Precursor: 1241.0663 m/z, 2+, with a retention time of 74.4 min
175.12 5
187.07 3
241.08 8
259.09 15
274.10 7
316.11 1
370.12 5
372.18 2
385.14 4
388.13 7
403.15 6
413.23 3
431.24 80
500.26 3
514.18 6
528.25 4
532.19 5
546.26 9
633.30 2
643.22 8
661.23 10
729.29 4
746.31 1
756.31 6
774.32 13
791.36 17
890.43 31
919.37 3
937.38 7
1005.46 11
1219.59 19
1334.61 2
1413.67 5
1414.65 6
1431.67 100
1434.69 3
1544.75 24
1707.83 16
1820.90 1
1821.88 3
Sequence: SGEEEELYLPDTIDVGTSN(deam)QQR
Match confidence: highly likely
Other candidates: nothing close
Mods: deamidation on N19; Precursor mass error: -0.4 ppm; Matched intensity: 97%; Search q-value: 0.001; Source protein: Ras-related protein RABG3f (RABG3F, Q9LS94); Location: 179-200; Organism: Arabidopsis thaliana; Precursor neutral mass: 2480.118 Da
Interpreted peaks:
175.12 5 y1+
187.07 3 int GE
241.08 8 int EE-H2O
259.09 15 int EE
274.10 7 b3+
316.11 1 int GEE
370.12 5 int EEE-H2O
372.18 2 int EEL
385.14 4 b4-H2O+
388.13 7 int EEE
403.15 6 b4+
413.23 3 y3-H2O+
431.24 80 y3+
500.26 3 none
514.18 6 b5-H2O+
528.25 4 y4-H2O+
532.19 5 b5+
546.26 9 y4+
633.30 2 y5+
643.22 8 b6-H2O+
661.23 10 b6+
729.29 4 none
746.31 1 none
756.31 6 b7-H2O+
774.32 13 b7+
791.36 17 y7+
890.43 31 y8+
919.37 3 b8-H2O+
937.38 7 b8+
1005.46 11 y9+
1219.59 19 y11+
1334.61 2 y12+
1413.67 5 y13-H2O+
1414.65 6 y13-NH3+
1431.67 100 y13+
1434.69 3 none
1544.75 24 y14+
1707.83 16 y15+
1820.90 1 y16+
1821.88 3 none

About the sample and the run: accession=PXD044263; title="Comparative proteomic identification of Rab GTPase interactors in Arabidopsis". Taxonomy: Arabidopsis thaliana. The sample: strain: Col-0; material: roots; treatment: naphthyl acetic acid; dose: 5 µM; time: 3 days after treatment (17 days growth); medium: 0.3x Murashige and Skoog, 1% sucrose, liquid; extract: anti-GFP co-immunoprecipitation of crosslinked microsomes. The enzyme used for digestion was trypsin. Run on Q Exactive.